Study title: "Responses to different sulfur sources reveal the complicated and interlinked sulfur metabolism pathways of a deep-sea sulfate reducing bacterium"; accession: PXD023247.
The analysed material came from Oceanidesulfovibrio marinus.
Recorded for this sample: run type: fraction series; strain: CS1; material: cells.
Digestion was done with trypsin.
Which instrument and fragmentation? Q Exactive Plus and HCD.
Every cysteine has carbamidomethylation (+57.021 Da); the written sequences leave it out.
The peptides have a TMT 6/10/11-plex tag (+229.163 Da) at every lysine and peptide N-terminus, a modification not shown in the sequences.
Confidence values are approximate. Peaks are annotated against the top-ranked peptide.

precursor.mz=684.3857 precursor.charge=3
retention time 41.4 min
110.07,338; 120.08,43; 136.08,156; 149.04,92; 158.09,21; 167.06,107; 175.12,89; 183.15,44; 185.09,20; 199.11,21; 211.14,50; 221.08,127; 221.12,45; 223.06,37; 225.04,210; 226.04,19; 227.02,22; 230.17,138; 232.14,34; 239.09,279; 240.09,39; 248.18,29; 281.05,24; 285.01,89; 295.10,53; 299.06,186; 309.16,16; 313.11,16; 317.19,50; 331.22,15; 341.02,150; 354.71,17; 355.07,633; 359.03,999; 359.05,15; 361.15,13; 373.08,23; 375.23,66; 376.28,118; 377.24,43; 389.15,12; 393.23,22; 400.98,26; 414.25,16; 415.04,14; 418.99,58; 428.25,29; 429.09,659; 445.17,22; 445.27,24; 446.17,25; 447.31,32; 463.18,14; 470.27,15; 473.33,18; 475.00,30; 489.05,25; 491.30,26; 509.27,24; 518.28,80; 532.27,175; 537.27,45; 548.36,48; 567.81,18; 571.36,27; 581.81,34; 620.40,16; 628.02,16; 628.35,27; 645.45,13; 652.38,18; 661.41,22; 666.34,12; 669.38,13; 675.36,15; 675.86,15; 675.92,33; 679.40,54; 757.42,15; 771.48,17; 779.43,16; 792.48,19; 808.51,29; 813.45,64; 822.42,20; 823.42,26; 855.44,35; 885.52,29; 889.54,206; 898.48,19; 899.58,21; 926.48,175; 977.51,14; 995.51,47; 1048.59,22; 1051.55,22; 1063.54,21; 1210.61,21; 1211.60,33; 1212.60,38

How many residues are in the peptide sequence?
It has 14 residues.

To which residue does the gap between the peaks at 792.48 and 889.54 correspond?
The spacing of 97.06 matches proline (P), whose residue mass is 97.05.

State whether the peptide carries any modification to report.
No.

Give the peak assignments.
immonium H	110.07
immonium Y	136.08
cleaved tag	230.17
y1	376.28
b1	393.23
y6(2+)	445.27
y2	447.31
b7(2+)	532.27
y3	548.36
b8(2+)	581.81
b3	669.38
y4	679.40
y5	792.48
b5	855.44
y6	889.54
a6	898.48
b6	926.48
b7	1063.54

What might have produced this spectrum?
{"YYIEGAHVPLMTAK": "99%"}

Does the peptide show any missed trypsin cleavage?
None were missed.

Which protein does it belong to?
GAF domain-containing protein (DQK91_06340, A0A6P1ZLT8), residues 201 to 214.